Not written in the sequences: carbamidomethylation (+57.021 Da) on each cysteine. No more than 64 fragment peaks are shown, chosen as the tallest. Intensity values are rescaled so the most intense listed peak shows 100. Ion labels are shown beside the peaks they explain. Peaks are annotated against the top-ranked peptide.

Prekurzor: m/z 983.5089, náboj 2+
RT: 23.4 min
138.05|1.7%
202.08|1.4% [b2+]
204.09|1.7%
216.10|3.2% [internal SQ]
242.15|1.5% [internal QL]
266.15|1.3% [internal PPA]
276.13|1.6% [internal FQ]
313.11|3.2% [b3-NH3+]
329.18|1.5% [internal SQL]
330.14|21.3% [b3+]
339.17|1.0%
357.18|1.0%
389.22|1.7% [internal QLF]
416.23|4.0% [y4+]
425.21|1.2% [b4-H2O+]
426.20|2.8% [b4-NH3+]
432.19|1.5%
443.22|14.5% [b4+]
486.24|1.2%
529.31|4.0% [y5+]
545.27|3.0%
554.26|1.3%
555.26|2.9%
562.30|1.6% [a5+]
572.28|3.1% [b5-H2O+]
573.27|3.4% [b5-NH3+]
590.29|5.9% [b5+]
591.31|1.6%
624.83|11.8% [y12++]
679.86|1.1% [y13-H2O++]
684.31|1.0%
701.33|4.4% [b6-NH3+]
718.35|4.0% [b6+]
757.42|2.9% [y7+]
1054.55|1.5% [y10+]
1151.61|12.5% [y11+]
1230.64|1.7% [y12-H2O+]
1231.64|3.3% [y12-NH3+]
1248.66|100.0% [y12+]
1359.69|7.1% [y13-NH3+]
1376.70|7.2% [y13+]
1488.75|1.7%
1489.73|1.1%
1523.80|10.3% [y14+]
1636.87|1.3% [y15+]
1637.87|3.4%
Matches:
1) NSQLFQPPAPEVELGPSR	very high
PTMs: none | Explained intensity: 91% | Cleavages seen: 10 of 17 | Protein match: ADAMTS-like protein 2 (Adamtsl2, Q7TSK7) | Taxon: Mus musculus | Neutral mass: 1965.003 Da | Peptide ends: one end was not made by the enzyme | Residues the ladder does not order: N1-S2, A9-E11, V12-E13, G15-R18

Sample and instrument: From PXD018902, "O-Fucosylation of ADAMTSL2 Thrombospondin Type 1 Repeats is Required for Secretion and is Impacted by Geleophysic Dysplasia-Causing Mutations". Source organism: Mus musculus. Recorded for this sample: strain: HEK293T (expression host); material: purified recombinant ADAMTSL2-Myc-6xHis protein. Digestion protease: trypsin. Acquisition: HCD on Q Exactive.